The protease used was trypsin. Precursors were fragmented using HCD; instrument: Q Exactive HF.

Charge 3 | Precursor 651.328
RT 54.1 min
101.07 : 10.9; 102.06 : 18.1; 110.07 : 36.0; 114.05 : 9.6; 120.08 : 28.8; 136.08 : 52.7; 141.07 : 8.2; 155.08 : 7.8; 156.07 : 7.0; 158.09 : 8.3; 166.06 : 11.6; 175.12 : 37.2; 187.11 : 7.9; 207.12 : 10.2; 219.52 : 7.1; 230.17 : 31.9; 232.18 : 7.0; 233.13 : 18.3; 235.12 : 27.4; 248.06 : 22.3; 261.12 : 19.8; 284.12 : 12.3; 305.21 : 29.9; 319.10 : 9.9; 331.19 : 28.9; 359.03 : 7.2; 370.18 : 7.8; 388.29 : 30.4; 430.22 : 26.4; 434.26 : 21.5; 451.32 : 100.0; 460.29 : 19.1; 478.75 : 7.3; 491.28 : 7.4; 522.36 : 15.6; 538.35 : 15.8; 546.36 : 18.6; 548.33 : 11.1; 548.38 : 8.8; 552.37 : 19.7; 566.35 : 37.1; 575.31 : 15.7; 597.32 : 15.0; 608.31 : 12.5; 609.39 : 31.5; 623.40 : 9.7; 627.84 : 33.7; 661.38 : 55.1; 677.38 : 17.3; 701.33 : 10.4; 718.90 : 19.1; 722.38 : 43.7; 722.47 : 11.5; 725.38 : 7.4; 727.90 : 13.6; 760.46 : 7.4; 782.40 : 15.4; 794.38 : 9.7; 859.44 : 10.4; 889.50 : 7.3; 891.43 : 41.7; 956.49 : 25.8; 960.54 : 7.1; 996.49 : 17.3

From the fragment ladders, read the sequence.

The neutral mass calculated from the precursor m/z 651.328 and charge 3+ is 1950.962 Da.

Beginning at water plus a proton (19.018), read the y ions from the C-terminus:
y1 175.12: +156.10 = R
y ion 460.29: +285.17 = a gap, not read here
y ion 575.31: +115.02 = D
y ion 722.38: +147.07 = F
y ion 859.44: +137.06 = H
y ion 956.49: +97.05 = P
Step from the last y ion to MH+: 995.48 = a gap, not read here

b series | from N-terminus | start H+ (1.007):
b1 434.26: +433.25 = E with the terminal +304.21
b2 597.32: +163.06 = Y
b3 725.38: +128.06 = Q
b4 782.40: +57.02 = G
b6 996.49: +214.09 = possibly D + V

So far the sequence reads [TMTpro]-EYQG<gap 214.09>PHFD<gap 285.17>R, with masses in place of the unread parts.

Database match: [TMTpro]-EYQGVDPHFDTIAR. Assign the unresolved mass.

VD weighs 214.095, for the gap of 214.09.
TIA weighs 285.169, for the gap of 285.17.
The peptide's calculated mass is 1950.976 Da.

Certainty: 90%
Fragment assignments: 101.07: imm Q; 102.06: imm E; 110.07: imm H; 120.08: imm F; 136.08: imm Y; 158.09: y1-NH3; 175.12: y1; 305.21: whole tag; 430.22: y7^2+; 434.26: b1; 460.29: y4; 478.75: y8^2+; 575.31: y5; 597.32: b2; 722.38: y6; 725.38: b3; 782.40: b4; 859.44: y7; 956.49: y8; 996.49: b6